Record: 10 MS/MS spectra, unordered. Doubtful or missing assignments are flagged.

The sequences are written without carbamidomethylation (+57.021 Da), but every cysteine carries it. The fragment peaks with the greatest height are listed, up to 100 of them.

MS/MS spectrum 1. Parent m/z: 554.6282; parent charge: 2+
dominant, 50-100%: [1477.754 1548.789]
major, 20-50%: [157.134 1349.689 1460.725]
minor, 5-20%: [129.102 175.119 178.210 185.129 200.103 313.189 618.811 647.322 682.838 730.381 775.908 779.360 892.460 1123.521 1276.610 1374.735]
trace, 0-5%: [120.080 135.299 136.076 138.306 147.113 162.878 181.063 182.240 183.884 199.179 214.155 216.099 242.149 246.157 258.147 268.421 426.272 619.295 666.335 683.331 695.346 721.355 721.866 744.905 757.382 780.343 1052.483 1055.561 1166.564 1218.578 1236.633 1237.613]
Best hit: unknown

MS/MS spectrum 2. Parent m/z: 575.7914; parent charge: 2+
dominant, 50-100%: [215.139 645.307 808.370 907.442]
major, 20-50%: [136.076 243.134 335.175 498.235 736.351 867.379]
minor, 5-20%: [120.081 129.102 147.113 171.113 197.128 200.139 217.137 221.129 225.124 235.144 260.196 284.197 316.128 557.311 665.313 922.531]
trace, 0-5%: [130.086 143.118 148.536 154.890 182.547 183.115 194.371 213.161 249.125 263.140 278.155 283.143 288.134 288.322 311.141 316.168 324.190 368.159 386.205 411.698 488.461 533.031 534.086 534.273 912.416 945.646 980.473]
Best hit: GLLMAMMQQK
Confidence in the match: 0.95
Modifications: none
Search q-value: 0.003
Order not fixed by the main ion series: G1-L2, M7-Q9
Assignments: y6 = 736.351 | y5 = 665.313 | y1 = 147.113 | b3 = 284.197 | b2 = 171.113 | y1-H2O = 129.102 | y4 = 534.273 | y8 = 980.473 | a2 = 143.118 | y3-NH3 = 386.205 | y1-NH3 = 130.086
Probably co-isolated: ELVYFYGMK [z=2] - b2 = 243.134 | y2 = 278.155 | y3 = 335.175 | y4 = 498.235 | y5 = 645.307 | y6 = 808.370 | y7 = 907.442

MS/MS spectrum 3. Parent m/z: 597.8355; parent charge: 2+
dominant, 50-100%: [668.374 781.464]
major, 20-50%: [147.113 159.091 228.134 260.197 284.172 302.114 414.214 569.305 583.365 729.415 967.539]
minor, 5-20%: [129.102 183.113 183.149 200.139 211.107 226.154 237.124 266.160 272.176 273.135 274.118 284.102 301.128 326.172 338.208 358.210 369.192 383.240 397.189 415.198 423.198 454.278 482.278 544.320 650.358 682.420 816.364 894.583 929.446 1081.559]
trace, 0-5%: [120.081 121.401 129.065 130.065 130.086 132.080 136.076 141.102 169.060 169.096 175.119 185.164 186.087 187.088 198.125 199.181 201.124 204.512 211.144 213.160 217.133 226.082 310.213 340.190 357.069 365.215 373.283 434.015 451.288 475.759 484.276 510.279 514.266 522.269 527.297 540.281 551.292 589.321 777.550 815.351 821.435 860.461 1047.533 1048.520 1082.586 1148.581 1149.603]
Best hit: unknown

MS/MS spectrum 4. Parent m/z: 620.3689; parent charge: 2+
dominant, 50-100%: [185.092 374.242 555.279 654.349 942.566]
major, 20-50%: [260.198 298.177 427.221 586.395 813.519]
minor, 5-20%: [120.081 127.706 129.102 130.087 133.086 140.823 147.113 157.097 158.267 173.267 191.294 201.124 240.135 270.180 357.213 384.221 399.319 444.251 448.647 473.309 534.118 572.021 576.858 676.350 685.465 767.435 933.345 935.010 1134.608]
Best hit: SIPPLKQESIK
Confidence in the match: 0.70
Assignments: y8 = 942.566 | b3 = 298.177 | y2 = 260.198 | y1 = 147.113 | y10++ = 576.858 | y1-H2O = 129.102 | a3 = 270.180 | b2 = 201.124 | y1-NH3 = 130.087

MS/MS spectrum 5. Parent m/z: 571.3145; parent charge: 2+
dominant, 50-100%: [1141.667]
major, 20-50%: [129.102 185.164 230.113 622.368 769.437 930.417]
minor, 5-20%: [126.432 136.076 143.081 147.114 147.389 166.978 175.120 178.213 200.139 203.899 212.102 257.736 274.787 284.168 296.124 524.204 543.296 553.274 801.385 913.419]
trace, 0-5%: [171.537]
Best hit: no reliable match

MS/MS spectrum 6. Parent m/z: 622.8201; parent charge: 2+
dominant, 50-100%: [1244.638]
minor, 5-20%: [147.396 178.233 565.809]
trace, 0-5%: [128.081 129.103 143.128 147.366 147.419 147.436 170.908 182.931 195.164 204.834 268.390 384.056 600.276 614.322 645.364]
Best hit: not identified

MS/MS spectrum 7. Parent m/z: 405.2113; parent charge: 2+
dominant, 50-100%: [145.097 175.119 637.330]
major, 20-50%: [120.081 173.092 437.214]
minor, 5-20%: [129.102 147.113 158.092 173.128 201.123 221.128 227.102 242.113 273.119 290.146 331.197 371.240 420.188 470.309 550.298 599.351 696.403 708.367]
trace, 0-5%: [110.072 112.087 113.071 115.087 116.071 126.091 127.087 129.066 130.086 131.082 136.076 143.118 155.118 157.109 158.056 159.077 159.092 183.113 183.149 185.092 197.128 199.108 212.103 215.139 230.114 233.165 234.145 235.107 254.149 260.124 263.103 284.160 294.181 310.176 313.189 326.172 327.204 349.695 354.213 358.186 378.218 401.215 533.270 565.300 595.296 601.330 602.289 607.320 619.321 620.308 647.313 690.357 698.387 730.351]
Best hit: TASLFDR
Confidence in the match: 0.95
Modifications: none
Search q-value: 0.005
Order not fixed by the main ion series: none
Assignments: a2 = 145.097 | y5 = 637.330 | y1 = 175.119 | b2 = 173.092 | y3 = 437.214 | F immonium = 120.081 | int. SL-CO = 173.128 | y4 = 550.298 | y6 = 708.367 | y3-NH3 = 420.188 | y2-NH3 = 273.119 | int. SL = 201.123 | y1-NH3 = 158.092 | y2 = 290.146 | b3-H2O = 242.113 | int. FD = 263.103 | b3 = 260.124 | y6-H2O = 690.357 | y5-NH3 = 620.308 | R-NH3 immonium = 112.087 | y5-H2O = 619.321 | int. AS = 159.077 | int. SL-H2O = 183.113 | int. FD-CO = 235.107 | y1-H2O = 157.109 | y4-NH3 = 533.270 | int. AS-CO = 131.082

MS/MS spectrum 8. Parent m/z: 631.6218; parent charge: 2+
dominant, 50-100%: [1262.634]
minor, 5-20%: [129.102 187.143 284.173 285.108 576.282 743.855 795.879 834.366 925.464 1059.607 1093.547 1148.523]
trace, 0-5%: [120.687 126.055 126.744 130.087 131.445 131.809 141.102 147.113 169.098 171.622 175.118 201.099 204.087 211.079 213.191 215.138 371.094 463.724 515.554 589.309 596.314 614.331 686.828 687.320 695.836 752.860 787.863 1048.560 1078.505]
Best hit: none found

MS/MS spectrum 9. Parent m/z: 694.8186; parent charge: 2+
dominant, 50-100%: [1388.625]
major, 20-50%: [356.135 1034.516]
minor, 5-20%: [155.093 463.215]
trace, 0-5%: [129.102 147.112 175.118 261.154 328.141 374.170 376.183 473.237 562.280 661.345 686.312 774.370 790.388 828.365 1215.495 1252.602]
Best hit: unidentified

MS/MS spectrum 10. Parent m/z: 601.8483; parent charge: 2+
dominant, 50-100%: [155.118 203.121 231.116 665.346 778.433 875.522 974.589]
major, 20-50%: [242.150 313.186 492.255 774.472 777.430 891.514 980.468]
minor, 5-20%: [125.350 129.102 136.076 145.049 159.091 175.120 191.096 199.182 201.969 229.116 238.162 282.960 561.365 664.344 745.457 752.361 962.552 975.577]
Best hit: GALALLTAGPYR
Confidence in the match: 0.95
Modifications: none
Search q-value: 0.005
Order not fixed by the main ion series: G1-L3, T7-A8, G9-Y11
Assignments: y7 = 777.430 | y4 = 492.255 | b3 = 242.150 | b4 = 313.186 | y6 = 664.344 | y1 = 175.120 | Y immonium = 136.076

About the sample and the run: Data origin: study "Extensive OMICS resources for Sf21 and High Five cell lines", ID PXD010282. Species listed for the study: Spodoptera frugiperda and Trichoplusia ni. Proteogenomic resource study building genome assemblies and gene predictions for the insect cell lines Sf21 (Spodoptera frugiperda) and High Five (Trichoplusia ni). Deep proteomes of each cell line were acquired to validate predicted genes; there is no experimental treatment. Proteins were cut into peptides with trypsin. Charge deconvolution was applied to those fragments whose charge was readable.